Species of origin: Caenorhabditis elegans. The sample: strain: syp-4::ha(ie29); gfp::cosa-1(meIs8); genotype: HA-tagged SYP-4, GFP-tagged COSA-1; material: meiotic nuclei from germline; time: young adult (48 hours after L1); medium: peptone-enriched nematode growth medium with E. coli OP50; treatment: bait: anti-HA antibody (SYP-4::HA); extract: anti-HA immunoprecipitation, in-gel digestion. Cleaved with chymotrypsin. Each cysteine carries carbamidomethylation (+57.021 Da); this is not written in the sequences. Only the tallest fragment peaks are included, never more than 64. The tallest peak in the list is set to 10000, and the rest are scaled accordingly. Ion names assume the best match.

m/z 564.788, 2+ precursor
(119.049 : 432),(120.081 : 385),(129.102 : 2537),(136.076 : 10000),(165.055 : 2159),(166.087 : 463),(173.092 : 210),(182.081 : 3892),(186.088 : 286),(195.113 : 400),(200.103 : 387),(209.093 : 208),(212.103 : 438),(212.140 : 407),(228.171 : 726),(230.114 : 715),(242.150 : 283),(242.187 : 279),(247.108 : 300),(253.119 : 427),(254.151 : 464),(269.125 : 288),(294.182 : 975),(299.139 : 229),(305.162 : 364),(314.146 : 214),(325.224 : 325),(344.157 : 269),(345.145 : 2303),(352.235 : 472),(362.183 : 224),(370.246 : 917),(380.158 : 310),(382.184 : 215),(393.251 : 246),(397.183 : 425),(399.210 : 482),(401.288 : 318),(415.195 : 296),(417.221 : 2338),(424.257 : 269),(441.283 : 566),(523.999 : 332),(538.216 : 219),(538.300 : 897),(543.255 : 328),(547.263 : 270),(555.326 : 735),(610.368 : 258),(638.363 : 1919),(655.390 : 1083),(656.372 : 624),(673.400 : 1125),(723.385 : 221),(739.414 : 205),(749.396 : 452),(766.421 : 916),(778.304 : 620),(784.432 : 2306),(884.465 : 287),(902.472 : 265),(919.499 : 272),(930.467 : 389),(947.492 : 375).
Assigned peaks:
m/z 182.081: y1 +Y
m/z 345.145: y2 +Y
m/z 242.187: b2 +KL
m/z 370.246: b3 +Q
m/z 441.283: b4 +A
m/z 555.326: b5 +N
m/z 656.372: b6 +T
m/z 784.432: b7 +Q
m/z 947.492: b8 +Y
m/z 352.235: b3-H2O
m/z 424.257: b4-NH3
m/z 212.140: b4-H2O 2+
m/z 538.300: b5-NH3
m/z 638.363: b6-H2O
m/z 766.421: b7-H2O
m/z 930.467: b8-NH3
m/z 919.499: a8
m/z 186.088: internal AN
m/z 200.103: internal QA
m/z 212.103: internal TQ-H2O
m/z 230.114: internal TQ
m/z 242.150: internal LQ
m/z 314.146: internal QAN
m/z 344.157: internal NTQ
m/z 415.195: internal QANT
m/z 136.076: imm Y
First choice: KLQANTQYY 99%
Formula: C51H77N13O16 | Backbone bonds with an ion: 7 of 8 | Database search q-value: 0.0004 | Protein: Proteasome subunit alpha type-1 (pas-6, O44156) | Protein positions: 115-123 | Organism: Caenorhabditis elegans | Order not shown by the fragments: K1-L2